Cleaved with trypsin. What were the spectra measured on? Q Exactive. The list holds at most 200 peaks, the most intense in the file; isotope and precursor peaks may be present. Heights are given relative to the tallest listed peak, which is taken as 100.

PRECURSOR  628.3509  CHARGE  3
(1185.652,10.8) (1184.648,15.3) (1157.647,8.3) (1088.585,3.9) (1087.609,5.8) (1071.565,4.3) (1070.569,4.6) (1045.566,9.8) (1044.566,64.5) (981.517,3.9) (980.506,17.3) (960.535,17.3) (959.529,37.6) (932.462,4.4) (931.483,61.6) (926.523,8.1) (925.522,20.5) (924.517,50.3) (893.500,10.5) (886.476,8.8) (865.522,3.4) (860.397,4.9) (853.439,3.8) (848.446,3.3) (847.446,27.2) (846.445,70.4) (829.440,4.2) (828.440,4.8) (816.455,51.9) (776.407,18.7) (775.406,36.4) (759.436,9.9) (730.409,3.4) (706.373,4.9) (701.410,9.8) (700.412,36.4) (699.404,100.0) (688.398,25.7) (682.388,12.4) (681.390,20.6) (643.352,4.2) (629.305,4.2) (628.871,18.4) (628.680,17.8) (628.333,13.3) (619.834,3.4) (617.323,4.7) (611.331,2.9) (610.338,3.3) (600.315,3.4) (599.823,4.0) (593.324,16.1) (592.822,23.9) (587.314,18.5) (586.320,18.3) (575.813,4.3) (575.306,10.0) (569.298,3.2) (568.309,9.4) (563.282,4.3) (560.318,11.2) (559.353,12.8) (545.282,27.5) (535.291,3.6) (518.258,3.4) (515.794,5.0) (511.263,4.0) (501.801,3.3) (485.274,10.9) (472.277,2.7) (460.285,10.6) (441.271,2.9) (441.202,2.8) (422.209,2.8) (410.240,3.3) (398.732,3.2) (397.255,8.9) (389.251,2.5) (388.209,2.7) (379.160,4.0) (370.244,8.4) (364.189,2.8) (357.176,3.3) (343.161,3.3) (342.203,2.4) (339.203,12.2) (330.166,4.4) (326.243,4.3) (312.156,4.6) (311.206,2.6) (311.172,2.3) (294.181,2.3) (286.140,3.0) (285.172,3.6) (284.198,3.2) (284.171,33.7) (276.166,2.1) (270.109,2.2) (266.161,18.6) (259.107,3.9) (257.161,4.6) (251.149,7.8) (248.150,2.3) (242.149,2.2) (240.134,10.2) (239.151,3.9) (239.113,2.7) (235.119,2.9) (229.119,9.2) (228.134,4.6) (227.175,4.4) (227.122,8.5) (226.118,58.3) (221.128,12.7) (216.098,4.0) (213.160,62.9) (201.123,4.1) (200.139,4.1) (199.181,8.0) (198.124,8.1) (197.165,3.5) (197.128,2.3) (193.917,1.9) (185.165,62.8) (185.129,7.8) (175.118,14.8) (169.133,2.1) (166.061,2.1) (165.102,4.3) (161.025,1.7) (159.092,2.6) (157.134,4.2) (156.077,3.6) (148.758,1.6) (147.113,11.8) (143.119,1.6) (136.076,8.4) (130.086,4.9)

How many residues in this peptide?
16 residues in total.

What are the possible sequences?
KQIDTLPQIASQYLHK
ID confidence: 0.99
Other possibilities: nothing close

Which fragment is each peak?
y1-NH3 130.086, imm Y 136.076, y1 147.113, b2-H2O 239.151, b2-NH3 240.134, b2 257.161, y2-H2O 266.161, y2 284.171, y2+i 285.172, IDT-H2O internal 312.156, IDT internal 330.166, LPQ internal 339.203, QID internal 357.176, b3 370.244, SQY internal 379.160, y6²⁺ 388.209, y3 397.255, b7²⁺ 398.732, PQIA internal 410.240, b4 485.274, y9-H2O²⁺ 535.291, y4 560.318, b5-H2O 568.309, b5-NH3 569.298, b5 586.320, y10²⁺ 592.822, y10²⁺+i 593.324, b6-H2O 681.390, b6-H2O+i 682.388, b6 699.404, b6+i 700.412, b6+2i 701.410, y6 775.406, y6+i 776.407, y7-H2O 828.440, y7-H2O+i 829.440, y7 846.445, y7+i 847.446, y7+2i 848.446, b8 924.517, b8+i 925.522, b8+2i 926.523, y8 959.529, y8+i 960.535, y9-NH3 1070.569, y9-NH3+i 1071.565, y10 1184.648, y10+i 1185.652